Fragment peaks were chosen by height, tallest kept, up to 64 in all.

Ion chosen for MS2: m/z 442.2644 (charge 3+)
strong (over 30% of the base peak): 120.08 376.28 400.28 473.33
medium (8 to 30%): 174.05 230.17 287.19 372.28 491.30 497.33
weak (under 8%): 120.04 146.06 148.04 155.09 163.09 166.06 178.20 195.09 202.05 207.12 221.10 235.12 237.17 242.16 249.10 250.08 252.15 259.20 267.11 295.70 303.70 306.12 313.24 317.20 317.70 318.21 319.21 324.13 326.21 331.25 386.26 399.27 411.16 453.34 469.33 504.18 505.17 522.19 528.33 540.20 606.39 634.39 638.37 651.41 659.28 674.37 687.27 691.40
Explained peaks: 376.28 y1 +K(+229.16) | 473.33 y2 +P | 237.17 y2²⁺ | 691.40 y3 +W(+31.99) | 287.19 b1 +(+229.16)-G | 400.28 b2 +L | 497.33 b3 +P | 634.39 b4 +H | 317.70 b4²⁺ | 674.37 y3-NH3 | 259.20 a1 | 372.28 a2 | 469.33 a3 | 606.39 a4 | 207.12 int. PH-CO | 235.12 int. PH | 230.17 intact tag
Match: (+229.16)-GLPHW(+31.99)PK(+229.16) - 90%
PTMs: a TMT 6/10/11-plex tag on the N-terminus, dioxidation on W5 and a TMT 6/10/11-plex tag on K7; Formula: C57[13C]8H99N13[15N]2O14; Monoisotopic mass: 1323.7705 Da; Precursor mass error: +0.7 ppm; Bond coverage: 6 of 6; Protein: Carboxylesterase 1F (Ces1f, Q91WU0); Protein's organism: Mus musculus

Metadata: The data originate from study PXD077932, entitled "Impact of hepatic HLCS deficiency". In terms of species, the sample is from Mus musculus. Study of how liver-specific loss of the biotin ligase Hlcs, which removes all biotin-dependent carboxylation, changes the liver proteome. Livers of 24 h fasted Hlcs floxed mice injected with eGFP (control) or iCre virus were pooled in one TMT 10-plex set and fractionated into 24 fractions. Conditions of this sample: run type: fraction series; material: liver; genotype: Hlcs floxed; time: 24 h fasted; tmt mix: eGFP-injected control and iCre-injected Hlcs liver knockout; fraction: 12. The proteins were cleaved with trypsin. Note that the data were acquired on Orbitrap Fusion Lumos with HCD fragmentation.